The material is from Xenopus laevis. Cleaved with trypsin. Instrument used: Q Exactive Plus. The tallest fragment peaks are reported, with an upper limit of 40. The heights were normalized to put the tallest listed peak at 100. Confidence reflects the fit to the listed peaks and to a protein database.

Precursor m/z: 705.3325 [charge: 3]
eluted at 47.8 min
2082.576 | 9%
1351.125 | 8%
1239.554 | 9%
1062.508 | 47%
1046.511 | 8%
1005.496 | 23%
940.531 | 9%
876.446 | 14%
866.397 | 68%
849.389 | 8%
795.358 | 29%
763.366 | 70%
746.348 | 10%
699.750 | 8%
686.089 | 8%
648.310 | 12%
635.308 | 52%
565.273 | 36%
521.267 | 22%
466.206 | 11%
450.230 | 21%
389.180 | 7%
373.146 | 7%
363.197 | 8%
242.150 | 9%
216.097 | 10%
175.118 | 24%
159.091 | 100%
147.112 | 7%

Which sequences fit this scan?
{"HEQAVTEAWGELQNASSTR": "high, 99%"}

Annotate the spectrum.
159.091  imm(W)
175.118  y1
242.150  LQ internal
363.197  y3
373.146  WGE internal
389.180  b7-18^2
450.230  y4
466.206  b4
521.267  y5
565.273  b5
635.308  y6
648.310  b6-18
746.348  y7-17
763.366  y7
795.358  b7
866.397  b8
876.446  y8
1005.496  y9
1062.508  y10

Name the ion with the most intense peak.
m/z 159.091 represents imm(W), namely the immonium ion of tryptophan.